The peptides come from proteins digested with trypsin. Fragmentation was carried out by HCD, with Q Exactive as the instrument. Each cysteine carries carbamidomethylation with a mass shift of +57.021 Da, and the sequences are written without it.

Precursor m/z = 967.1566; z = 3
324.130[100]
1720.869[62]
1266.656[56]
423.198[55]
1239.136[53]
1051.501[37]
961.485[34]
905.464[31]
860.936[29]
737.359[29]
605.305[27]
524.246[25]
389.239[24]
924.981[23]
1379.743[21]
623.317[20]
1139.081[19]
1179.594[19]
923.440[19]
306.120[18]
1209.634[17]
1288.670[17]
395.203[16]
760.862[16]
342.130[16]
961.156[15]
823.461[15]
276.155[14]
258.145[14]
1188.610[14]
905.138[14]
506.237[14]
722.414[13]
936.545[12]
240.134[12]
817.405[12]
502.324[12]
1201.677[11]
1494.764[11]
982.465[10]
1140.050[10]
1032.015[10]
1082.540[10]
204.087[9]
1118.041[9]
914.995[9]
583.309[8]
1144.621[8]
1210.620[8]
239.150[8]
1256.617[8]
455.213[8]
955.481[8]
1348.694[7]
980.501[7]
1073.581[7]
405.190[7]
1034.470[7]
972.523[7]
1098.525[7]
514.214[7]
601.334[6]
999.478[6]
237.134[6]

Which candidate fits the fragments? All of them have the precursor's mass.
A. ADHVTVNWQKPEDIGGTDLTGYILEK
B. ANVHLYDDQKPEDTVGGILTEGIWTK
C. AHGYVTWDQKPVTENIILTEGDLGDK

A

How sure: very high, 99%
Matched peaks: 276.155 -> y2 | 389.239 -> y3 | 502.324 -> y4 | 722.414 -> y6 | 823.461 -> y7 | 936.545 -> y8 | 1209.634 -> y11 | 1266.656 -> y12 | 1379.743 -> y13 | 1494.764 -> y14 | 1720.869 -> y16 | 860.936 -> y16^2 | 924.981 -> y17^2 | 1139.081 -> y20^2 | 1188.610 -> y21^2 | 1239.136 -> y22^2 | 1288.670 -> y23^2 | 905.138 -> y24^3 | 324.130 -> b3 | 423.198 -> b4 | 524.246 -> b5 | 623.317 -> b6 | 737.359 -> b7 | 923.440 -> b8 | 1051.501 -> b9 | 1179.594 -> b10 | 760.862 -> b13^2 | 817.405 -> b14^2 | 982.465 -> b18^2 | 1118.041 -> b21^2 | 258.145 -> y2-H2O | 980.501 -> y18-NH3^2 | 1348.694 -> y24-NH3^2 | 306.120 -> b3-H2O | 405.190 -> b4-H2O | 506.237 -> b5-H2O | 605.305 -> b6-H2O | 1034.470 -> b9-NH3 | 395.203 -> a4 | 961.156 -> parent-H2O^3 | 961.485 -> parent-NH3^3 | 237.134 -> internal-HV | 342.130 -> internal-PED | 455.213 -> internal-PEDI